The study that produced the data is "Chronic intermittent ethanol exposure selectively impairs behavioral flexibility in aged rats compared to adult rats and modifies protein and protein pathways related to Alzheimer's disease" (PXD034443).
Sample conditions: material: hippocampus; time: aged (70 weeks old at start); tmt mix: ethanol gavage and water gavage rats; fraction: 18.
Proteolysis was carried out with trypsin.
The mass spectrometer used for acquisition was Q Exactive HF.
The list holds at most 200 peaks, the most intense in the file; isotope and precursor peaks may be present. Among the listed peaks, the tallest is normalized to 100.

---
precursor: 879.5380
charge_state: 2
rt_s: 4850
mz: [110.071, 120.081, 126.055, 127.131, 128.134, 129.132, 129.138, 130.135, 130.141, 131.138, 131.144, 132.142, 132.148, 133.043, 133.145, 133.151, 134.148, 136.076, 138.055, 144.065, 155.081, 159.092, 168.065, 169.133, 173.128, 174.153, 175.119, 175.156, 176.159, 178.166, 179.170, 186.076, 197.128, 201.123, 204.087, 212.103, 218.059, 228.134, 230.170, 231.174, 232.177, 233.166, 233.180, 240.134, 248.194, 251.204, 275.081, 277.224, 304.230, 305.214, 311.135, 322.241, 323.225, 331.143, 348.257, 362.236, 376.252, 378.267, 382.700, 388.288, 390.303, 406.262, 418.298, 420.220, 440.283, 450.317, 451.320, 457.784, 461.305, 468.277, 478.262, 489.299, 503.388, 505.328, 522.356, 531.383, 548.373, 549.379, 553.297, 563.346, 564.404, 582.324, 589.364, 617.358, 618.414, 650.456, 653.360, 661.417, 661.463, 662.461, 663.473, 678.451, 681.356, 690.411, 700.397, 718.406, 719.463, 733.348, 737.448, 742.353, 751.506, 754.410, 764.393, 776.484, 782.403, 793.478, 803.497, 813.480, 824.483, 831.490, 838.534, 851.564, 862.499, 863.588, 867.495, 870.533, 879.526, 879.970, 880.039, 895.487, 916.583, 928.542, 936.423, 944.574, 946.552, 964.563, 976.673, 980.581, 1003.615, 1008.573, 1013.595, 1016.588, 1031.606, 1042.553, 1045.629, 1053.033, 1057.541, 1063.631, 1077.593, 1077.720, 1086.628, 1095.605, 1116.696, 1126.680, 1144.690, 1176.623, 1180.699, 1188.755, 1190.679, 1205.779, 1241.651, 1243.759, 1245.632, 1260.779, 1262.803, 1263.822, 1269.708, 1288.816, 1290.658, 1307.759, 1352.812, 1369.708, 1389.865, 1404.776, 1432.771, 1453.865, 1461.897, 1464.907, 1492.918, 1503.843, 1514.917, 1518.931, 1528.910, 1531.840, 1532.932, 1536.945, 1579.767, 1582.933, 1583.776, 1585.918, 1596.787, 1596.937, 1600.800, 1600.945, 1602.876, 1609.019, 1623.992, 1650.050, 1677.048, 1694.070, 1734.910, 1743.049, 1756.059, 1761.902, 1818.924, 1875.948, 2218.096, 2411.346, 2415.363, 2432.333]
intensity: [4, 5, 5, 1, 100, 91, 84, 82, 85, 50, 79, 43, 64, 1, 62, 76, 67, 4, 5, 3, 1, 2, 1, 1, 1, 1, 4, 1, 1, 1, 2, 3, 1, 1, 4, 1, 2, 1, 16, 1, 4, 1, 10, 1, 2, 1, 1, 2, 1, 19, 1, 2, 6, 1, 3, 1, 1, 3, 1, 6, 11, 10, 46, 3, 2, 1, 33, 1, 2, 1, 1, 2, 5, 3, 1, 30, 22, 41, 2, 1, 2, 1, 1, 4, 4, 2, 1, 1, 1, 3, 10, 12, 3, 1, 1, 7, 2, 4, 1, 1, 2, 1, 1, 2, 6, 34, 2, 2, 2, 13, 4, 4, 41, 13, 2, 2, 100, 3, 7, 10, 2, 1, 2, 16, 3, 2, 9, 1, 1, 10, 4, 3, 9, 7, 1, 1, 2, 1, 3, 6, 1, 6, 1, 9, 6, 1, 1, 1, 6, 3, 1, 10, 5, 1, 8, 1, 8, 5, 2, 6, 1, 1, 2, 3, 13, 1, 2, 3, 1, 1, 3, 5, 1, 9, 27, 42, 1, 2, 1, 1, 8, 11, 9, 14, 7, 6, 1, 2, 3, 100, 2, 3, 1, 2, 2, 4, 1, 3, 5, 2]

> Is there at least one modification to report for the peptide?
Yes, record a TMTpro tag on the N-terminus, oxidation on M2 and a TMTpro tag on K10.

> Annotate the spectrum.
tag reporter 127.131 | tag reporter 128.134 | tag reporter 129.132 | tag reporter 129.138 | tag reporter 130.135 | tag reporter 130.141 | tag reporter 131.138 | tag reporter 131.144 | tag reporter 132.142 | tag reporter 132.148 | tag reporter 133.145 | tag reporter 133.151 | tag reporter 134.148 | intact tag 305.214 | a_1 378.267 | b_1 406.262 | y_1 451.320 | b_2-64 489.299 | b_2 553.297 | b_3-64 617.358 | a_3 653.360 | y_3 663.473 | b_3 681.356 | b_4-64 718.406 | a_4 754.410 | b_4-18 764.393 | b_4 782.403 | b_5-64 831.490 | y_5 863.588 | a_5 867.495 | prec-18^2 870.533 | b_5 895.487 | b_6-64 944.574 | y_6 976.673 | a_6 980.581 | b_6 1008.573 | b_7-64 1031.606 | b_7-18 1077.593 | y_7 1077.720 | b_7 1095.605 | b_8-64 1144.690 | y_8-17 1188.755 | b_8-18 1190.679 | y_8 1205.779 | b_9-64 1243.759 | y_9-64 1288.816 | b_9 1307.759 | y_9 1352.812

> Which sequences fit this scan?
1. [TMTpro]-TM[Oxidation]QTLLSLVK[TMTpro]: 99%